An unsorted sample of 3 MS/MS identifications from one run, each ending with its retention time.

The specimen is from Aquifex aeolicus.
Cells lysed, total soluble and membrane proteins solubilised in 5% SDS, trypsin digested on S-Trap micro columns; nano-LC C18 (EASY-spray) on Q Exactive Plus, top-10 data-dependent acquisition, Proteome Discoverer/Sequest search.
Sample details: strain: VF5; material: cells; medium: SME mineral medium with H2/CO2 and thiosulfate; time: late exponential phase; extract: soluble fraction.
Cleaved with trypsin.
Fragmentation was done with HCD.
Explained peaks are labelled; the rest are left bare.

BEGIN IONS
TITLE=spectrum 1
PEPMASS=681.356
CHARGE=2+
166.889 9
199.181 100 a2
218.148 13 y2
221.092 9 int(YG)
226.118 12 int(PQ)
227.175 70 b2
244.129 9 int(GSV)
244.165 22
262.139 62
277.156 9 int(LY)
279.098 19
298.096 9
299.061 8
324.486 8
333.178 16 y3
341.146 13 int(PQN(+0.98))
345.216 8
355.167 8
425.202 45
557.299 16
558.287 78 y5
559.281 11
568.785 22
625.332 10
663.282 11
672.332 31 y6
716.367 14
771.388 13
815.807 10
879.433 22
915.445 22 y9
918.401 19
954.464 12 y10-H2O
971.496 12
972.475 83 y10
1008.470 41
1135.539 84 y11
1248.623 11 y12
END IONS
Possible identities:
1. ILYGGSVNPQN(+0.98)AK	fairly high, 95%
RT (min): 62.9

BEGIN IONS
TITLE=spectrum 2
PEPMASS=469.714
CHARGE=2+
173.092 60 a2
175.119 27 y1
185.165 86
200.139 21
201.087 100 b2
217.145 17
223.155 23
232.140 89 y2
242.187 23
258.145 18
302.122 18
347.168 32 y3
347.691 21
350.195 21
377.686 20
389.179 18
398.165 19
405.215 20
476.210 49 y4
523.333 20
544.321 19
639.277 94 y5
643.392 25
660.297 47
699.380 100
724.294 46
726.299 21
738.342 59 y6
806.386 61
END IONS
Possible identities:
1. AEVYEN(+0.98)GR	high, 99%
RT (min): 19.4

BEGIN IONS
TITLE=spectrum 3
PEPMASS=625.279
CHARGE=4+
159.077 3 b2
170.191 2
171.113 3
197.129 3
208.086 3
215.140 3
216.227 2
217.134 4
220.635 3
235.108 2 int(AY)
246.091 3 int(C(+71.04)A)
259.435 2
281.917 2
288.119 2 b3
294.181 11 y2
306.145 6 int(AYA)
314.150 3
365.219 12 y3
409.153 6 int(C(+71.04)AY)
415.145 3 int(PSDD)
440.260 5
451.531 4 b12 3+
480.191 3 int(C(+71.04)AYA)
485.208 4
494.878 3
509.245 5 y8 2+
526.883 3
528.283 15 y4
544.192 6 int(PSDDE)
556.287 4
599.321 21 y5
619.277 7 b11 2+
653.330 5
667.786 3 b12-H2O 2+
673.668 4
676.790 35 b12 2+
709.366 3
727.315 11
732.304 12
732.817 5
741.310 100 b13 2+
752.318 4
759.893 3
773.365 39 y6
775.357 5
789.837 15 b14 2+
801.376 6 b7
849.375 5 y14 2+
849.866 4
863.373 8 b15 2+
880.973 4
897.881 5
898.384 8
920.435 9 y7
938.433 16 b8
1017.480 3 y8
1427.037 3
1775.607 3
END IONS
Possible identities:
1. TGEEEVRHPSDDEPFC(+71.04)AYAFK	fairly high, 90%
RT (min): 93.2